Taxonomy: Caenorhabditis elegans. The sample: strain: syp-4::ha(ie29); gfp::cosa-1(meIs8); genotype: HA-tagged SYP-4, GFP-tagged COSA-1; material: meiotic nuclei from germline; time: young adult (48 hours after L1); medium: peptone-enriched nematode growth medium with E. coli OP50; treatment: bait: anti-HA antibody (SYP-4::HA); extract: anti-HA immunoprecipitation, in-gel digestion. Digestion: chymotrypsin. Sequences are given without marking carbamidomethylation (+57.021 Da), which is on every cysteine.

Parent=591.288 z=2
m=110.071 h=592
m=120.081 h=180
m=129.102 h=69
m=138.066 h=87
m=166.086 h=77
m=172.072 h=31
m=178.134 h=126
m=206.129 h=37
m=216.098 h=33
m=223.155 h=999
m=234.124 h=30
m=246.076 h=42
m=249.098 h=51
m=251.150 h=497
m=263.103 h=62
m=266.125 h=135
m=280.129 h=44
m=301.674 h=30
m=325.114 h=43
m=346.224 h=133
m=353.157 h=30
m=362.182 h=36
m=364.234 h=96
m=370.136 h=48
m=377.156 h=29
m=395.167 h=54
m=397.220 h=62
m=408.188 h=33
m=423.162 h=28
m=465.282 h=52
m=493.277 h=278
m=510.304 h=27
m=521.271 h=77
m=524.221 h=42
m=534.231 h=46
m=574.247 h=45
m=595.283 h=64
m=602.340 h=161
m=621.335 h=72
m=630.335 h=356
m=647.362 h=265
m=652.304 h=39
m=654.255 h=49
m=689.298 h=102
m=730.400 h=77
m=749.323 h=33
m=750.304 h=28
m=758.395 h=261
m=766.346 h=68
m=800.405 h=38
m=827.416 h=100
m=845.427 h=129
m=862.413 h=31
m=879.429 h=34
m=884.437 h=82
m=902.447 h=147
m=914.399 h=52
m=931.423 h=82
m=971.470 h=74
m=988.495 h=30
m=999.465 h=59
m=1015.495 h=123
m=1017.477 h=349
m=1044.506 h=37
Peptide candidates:
#1 HIIEHQSGNF	99%
Chemical formula: C52H76N16O16
Theoretical neutral mass: 1180.5625 Da
Intensity explained: 69%
Bond coverage: 9 of 9
Measured neutral mass: 1180.561 Da
Residues whose order the peaks leave open: none
Annotated peaks: immonium H 110.07, immonium F 120.08, y1 166.09, internal GN 172.07, internal QS 216.10, a2 223.16, b2 251.15, y2-NH3 263.10, internal HQ 266.13, y2 280.13, b3-H2O 346.22, internal HQS 353.16, b3 364.23, internal EHQ-H2O 377.16, internal EHQ 395.17, a4 465.28, b4 493.28, y5-H2O 534.23, a5 602.34, b5 630.34, y6 689.30, a6 730.40, b6 758.40, b7-H2O 827.42, b7 845.43, b8-H2O 884.44, b8 902.45, y8-NH3 914.40, y8 931.42, b9-NH3 999.47, y9 1044.51